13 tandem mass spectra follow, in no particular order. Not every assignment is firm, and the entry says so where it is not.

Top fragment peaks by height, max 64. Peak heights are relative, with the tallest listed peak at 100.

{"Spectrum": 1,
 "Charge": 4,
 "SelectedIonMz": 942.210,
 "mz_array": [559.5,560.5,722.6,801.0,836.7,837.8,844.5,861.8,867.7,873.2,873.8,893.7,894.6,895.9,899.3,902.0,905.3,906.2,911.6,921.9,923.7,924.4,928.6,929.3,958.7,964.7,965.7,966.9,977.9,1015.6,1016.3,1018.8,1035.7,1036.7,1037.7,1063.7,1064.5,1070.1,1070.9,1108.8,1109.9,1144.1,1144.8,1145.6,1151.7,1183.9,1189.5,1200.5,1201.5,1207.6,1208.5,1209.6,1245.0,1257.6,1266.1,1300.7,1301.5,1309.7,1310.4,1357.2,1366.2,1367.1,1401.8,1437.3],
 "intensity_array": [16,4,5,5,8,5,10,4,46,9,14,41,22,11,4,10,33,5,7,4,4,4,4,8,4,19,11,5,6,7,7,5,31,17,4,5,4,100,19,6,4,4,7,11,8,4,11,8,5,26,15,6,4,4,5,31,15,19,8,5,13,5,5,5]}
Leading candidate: SLLEEQAVIVGGSN[Deamidated]HSHATQDLQDSIAAGNYPEWK, probability 0.40; or SLLEEQAVIVGGSNHSHATQDLQ[Deamidated]DSIAAGNYPEWK, probability 0.25; or SLLEEQAVIVGGSNHSHATQ[Deamidated]DLQDSIAAGNYPEWK, probability 0.15; or SLLEEQAVIVGGSNHSHATQDLQDSIAAGNYPEWK at M+1, probability 0.10
Ion assignments (first sequence):
mz,ion
559.5,y4
722.6,y5
836.7,y6
893.7,y7
964.7,y8
1035.7,y9
1189.5,y33(3+)
1144.8,b22(2+)
1309.7,b25(2+)
873.8,b25(3+)
1366.2,b26(2+)
1437.3,b28(2+)
1070.1,b31(3+)
1145.6,b33(3+)
1207.6,b34(3+)
1300.7,b25-H2O(2+)
560.5,y4+i
837.8,y6+i
894.6,y7+i
965.7,y8+i
1036.7,y9+i

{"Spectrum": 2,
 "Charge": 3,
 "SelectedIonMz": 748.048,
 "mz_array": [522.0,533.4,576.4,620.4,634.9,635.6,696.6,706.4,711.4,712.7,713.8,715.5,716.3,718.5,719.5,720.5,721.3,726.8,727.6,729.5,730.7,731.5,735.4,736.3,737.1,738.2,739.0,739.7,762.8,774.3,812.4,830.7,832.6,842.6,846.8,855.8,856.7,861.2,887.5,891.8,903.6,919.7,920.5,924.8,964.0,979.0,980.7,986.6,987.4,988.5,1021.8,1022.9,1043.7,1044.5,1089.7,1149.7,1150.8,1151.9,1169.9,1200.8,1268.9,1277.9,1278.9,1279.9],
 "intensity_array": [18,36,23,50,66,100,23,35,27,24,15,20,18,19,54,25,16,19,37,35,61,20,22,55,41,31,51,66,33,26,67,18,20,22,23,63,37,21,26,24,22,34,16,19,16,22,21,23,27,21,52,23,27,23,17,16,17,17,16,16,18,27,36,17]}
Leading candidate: GVNW[Trp->Kynurenin]ASFHPSLPLIVSGADDR, probability 0.85; or another sequence or form, probability 0.15
Formula: C100H152N28O31 | Explained intensity: 31% | Cleavages seen: 12 of 20 | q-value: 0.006 | Order not shown by the fragments: A5-F7, P9-L11, P12-L13, G17-A18, D19-R21
Ion assignments:
mz,ion
533.4,y5
620.4,y6
719.5,y7
832.6,y8
522.0,y10(2+)
739.0,y14(2+)
891.8,y17(2+)
986.6,y18(2+)
1043.7,y19(2+)
729.5,y20(3+)
903.6,b8
1200.8,b11
762.8,b14(2+)
855.8,b16(2+)
919.7,b18(2+)
812.4,b15(2+) or y15(2+)
720.5,y7+i

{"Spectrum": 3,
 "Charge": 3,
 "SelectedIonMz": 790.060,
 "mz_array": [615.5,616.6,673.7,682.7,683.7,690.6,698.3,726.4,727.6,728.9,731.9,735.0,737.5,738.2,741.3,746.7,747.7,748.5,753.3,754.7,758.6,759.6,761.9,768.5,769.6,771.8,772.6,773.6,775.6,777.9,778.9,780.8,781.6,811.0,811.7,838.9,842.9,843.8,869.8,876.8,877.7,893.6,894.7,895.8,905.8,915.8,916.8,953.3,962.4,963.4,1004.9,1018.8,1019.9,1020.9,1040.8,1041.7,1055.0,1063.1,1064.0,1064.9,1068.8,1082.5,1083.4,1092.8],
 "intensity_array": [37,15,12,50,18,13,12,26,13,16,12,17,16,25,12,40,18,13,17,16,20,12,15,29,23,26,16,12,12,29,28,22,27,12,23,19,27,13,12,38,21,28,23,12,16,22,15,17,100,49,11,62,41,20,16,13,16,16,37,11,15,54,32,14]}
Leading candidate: AGLSDPNRPIASFM[Oxidation]FMGPTGVGK at M+2, probability 0.85; or AGLSDPN[Deamidated]RPIASFM[Oxidation]FMGPTGVGK at M+1, probability 0.15
The extra dalton could be deamidation or an isotope peak.
Formula: C104H164N28O31S2 | Explained intensity: 26% | Cleavages seen: 8 of 22 | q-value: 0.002 | Order not shown by the fragments: A1-D5, P6-I10, S12-F13, G17-V21, G22-K23
Ion assignments (first sequence):
mz,ion
615.5,y7
746.7,y8
893.6,y9
1040.8,y10
673.7,y13(2+)
962.4,y18(2+)
1092.8,b11
876.8,b16(2+)
1082.5,b21(2+)
616.6,y7+i
747.7,y8+i
1041.7,y10+i

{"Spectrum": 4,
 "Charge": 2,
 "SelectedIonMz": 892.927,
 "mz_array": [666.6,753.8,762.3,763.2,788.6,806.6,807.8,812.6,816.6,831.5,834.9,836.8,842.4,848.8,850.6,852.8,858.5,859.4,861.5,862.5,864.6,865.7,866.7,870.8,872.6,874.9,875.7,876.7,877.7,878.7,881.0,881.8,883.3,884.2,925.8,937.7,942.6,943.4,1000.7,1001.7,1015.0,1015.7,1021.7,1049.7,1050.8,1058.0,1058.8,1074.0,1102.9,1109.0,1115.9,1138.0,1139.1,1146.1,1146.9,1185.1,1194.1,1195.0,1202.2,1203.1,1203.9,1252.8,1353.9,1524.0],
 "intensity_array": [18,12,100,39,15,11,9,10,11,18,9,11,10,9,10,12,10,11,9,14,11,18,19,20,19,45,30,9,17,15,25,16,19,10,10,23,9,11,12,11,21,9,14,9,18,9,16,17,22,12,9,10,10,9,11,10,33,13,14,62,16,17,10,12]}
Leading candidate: GGETSTN[Deamidated]SIASIFAWSR, probability 0.98
Formula: C77H117N21O28 | Explained intensity: 13% | Cleavages seen: 7 of 16 | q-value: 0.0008 | Order not shown by the fragments: G1-S5, S11-I12, F13-R17
Ion assignments:
mz,ion
666.6,y5
866.7,y7
937.7,y8
1050.8,y9
1138.0,y10
1252.8,y11
1353.9,y12
831.5,b9-NH3
1524.0,b15 or y14-H2O

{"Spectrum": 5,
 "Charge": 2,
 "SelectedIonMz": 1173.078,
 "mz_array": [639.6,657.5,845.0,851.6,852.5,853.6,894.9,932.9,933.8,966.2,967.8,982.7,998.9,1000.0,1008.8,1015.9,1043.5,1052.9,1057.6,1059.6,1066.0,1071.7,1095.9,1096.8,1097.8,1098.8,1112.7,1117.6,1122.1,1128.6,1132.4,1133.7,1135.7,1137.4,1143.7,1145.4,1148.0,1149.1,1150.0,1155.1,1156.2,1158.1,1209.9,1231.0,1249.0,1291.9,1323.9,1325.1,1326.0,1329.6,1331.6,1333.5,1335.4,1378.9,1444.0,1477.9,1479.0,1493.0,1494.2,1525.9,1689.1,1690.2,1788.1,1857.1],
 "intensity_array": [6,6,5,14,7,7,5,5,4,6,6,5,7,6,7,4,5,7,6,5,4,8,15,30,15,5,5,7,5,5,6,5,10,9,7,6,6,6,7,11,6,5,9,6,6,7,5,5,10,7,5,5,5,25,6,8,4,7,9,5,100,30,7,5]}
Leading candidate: ETVVEVPNVSW[Dioxidation]EDIGGLENVK, probability 0.35; or another sequence or form, probability 0.65
Ion assignments:
mz,ion
1291.9,y11
1378.9,y12
1477.9,y13
1689.1,y15
1788.1,y16
894.9,y16(2+)
1008.8,y18(2+)
657.5,b6
967.8,b9
1857.1,b17
639.6,b6-H2O
851.6,b8-NH3
852.5,b8-NH3+i
1479.0,y13+i
1690.2,y15+i

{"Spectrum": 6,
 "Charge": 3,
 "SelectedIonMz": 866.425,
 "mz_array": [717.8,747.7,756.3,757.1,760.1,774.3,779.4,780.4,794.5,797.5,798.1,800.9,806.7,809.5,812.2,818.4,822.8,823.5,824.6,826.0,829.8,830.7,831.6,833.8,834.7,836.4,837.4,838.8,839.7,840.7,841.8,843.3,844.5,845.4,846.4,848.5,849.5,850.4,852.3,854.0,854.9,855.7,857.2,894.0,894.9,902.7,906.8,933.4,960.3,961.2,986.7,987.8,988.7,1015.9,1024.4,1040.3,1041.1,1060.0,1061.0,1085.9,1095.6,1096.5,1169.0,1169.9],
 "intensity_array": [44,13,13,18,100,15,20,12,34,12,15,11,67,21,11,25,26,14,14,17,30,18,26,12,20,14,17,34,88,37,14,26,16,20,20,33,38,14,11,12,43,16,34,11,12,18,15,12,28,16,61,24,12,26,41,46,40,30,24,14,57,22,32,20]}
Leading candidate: no reliable match

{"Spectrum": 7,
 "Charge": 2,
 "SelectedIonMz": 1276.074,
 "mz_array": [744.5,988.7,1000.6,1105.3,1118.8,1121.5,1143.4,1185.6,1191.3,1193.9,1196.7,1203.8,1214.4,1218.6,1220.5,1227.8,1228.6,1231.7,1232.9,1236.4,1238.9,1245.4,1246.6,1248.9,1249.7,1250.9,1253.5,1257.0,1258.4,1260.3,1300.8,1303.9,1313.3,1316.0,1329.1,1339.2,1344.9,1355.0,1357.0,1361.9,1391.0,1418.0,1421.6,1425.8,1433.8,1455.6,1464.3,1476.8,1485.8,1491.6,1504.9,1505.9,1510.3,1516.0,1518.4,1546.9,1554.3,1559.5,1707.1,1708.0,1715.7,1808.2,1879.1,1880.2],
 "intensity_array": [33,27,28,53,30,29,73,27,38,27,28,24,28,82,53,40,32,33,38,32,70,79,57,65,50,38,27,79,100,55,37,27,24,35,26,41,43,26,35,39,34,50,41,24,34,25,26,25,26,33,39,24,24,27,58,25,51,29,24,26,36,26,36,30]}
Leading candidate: DNLTLWTSDMQEEGAGEGKDEKP at M+1, probability 0.45; or DN[Deamidated]LTLWTSDMQEEGAGEGKDEKP, probability 0.10; or another sequence or form, probability 0.45
The extra dalton could be deamidation or an isotope peak.
Ion assignments (first sequence):
mz,ion
1245.4,y12
1504.9,y14
1246.6,y12+i
1505.9,y14+i

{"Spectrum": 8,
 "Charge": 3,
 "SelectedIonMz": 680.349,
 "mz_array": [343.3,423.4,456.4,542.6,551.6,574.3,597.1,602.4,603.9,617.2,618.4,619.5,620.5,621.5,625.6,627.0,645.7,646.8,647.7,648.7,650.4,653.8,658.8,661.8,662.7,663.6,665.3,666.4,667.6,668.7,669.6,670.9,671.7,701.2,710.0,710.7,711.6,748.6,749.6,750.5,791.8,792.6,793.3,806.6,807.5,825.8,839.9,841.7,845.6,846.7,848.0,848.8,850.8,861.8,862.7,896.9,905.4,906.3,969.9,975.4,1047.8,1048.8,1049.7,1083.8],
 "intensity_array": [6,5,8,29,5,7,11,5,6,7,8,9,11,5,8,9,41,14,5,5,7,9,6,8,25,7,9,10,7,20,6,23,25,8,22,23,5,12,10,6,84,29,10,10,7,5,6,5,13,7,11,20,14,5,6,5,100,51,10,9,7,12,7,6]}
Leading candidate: VENLYEGPLDDKYAAAIR at M+2, probability 0.98
Formula: C91H141N23O30 | Explained intensity: 33% | Cleavages seen: 6 of 17 | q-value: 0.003 | Order not shown by the fragments: G7-R18
Ion assignments:
mz,ion
645.7,y12(2+)
710.0,y13(2+)
791.8,y14(2+)
848.0,y15(2+)
905.4,y16(2+)
969.9,y17(2+)
343.3,b3
456.4,b4
619.5,b5

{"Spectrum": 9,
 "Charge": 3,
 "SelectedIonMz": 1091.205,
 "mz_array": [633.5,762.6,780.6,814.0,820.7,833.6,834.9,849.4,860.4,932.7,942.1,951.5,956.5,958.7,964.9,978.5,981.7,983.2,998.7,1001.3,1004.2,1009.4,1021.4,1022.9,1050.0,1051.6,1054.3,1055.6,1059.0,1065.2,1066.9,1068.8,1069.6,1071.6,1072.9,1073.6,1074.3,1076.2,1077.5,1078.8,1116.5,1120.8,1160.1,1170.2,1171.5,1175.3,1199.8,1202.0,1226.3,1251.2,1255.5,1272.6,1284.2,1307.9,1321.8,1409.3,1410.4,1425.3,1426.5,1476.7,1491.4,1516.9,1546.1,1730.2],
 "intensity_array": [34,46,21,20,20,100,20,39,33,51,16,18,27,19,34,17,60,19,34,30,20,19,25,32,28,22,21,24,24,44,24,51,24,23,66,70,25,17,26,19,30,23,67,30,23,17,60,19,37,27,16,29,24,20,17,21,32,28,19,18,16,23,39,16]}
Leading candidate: TQDEEVGDGTTSVIILAGEM[Oxidation]LYVAEPFLEK at M+1, probability 0.65; or another sequence or form, probability 0.35
Ion assignments:
mz,ion
633.5,y5
762.6,y6
833.6,y7
932.7,y8
958.7,b19(2+)
1170.2,b22(2+)
1255.5,b24(2+)

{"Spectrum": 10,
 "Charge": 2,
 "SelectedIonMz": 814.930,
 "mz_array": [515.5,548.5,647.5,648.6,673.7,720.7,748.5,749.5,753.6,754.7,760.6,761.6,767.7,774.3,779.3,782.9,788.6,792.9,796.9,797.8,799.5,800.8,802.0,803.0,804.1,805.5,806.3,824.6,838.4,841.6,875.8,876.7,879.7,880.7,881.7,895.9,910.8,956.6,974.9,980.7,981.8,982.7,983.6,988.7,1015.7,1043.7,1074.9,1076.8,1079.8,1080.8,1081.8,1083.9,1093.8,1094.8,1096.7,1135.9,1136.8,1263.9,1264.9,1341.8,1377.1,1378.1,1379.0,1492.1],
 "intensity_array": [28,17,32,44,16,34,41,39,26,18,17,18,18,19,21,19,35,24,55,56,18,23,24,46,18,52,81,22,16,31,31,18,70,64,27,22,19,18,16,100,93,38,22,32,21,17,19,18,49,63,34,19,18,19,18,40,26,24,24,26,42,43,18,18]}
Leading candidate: HNLQFINILTDDGK at M+1, probability 0.99
Formula: C72H114N20O23 | Explained intensity: 26% | Cleavages seen: 8 of 13 | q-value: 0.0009 | Order not shown by the fragments: H1-N2, T10-K14
Ion assignments:
mz,ion
648.6,y6
761.6,y7
875.8,y8
988.7,y9
1135.9,y10
1263.9,y11
1377.1,y12
753.6,b6
980.7,b8
1093.8,b9
1076.8,b9-NH3
805.5,precursor-H2O(2+)
876.7,y8+i
1136.8,y10+i
1378.1,y12+i

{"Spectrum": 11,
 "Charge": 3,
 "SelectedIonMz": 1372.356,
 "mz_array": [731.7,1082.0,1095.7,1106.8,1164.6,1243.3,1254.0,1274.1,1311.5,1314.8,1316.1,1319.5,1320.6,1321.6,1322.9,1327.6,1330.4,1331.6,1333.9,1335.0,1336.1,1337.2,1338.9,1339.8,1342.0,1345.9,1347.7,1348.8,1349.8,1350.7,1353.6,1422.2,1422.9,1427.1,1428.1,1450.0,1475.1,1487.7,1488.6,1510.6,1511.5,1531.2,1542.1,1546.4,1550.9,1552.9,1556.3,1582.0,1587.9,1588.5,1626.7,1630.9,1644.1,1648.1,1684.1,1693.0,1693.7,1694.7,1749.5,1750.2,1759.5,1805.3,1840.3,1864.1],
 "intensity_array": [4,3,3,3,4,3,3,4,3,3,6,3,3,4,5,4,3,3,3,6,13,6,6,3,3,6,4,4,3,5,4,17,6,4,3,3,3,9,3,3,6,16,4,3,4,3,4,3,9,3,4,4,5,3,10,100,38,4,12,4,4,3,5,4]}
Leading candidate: MGSITQIPILSMPN[Deamidated]DDITHPIPDLTGYITEGQIYVDR, probability 0.80; or another sequence or form, probability 0.20
Ion assignments:
mz,ion
1316.1,y23(2+)
1422.2,y25(2+)
1487.7,y26(2+)
1531.2,y27(2+)
1587.9,y28(2+)
1693.0,y30(2+)
1749.5,y31(2+)
1082.0,b20(2+)
1684.1,y30-H2O(2+)

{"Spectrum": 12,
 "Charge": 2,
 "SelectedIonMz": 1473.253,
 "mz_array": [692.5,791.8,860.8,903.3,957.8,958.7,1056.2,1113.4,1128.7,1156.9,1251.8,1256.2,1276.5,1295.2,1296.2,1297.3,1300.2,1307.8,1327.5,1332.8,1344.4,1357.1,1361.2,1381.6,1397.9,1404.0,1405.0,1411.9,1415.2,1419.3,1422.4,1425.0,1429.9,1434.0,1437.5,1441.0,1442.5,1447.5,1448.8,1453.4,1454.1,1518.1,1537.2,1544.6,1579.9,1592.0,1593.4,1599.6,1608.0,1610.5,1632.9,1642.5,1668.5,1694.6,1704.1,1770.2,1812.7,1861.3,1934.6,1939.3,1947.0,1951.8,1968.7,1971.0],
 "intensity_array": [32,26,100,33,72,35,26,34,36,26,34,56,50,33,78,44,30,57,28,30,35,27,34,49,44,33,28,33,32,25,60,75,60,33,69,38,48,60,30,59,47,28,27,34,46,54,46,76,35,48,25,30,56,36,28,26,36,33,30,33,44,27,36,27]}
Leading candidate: no reliable match

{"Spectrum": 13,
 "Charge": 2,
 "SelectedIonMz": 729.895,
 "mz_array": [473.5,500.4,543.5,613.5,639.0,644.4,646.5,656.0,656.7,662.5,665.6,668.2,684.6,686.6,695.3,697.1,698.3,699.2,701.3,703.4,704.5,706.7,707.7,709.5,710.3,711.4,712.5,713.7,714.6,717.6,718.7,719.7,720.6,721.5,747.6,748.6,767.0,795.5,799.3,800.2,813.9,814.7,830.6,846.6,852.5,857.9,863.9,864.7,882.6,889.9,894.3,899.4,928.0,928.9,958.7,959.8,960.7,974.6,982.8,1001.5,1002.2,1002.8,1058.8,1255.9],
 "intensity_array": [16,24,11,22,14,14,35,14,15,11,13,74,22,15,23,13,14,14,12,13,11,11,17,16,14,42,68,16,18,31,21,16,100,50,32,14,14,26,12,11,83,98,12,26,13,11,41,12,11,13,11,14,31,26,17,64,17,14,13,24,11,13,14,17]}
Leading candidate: N[Deamidated]GDLVLVTGATGGVGK, probability 0.45; or another sequence or form, probability 0.55
Ion assignments:
mz,ion
646.5,y8
747.6,y9
846.6,y10
959.8,y11
1058.8,y12
500.4,b5
613.5,b6
712.5,b7
1255.9,b14
795.5,b8-H2O
684.6,a7
748.6,y9+i
960.7,y11+i

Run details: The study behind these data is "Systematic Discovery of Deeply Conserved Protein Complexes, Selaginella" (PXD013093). This one is from Selaginella moellendorffii. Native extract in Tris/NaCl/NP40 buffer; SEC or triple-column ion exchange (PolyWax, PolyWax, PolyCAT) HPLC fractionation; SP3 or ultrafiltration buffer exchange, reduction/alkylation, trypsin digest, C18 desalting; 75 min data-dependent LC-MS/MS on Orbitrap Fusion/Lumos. Protein cleavage by trypsin. Which instrument? Orbitrap Fusion Lumos. Fragment masses are of low resolution, good to about 0.5 m/z.